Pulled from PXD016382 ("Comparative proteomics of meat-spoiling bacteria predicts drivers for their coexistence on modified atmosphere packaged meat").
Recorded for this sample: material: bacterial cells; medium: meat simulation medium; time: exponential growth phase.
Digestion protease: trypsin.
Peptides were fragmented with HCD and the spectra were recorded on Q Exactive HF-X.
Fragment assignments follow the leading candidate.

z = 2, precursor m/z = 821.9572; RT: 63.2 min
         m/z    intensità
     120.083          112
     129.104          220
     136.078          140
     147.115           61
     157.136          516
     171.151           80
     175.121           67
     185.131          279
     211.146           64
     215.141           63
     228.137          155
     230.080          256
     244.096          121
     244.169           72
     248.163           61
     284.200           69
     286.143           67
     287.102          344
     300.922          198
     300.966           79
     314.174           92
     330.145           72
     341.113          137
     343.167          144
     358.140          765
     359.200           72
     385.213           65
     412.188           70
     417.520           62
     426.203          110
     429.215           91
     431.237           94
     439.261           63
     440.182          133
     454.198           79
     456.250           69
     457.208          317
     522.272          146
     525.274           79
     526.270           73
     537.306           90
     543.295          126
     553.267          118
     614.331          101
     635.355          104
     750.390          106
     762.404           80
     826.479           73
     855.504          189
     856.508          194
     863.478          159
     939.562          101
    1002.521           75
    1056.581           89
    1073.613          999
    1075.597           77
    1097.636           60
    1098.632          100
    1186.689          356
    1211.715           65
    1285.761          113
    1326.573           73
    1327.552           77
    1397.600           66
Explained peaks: none
Putative IDs: unknown
Neutral mass: 1641.900 Da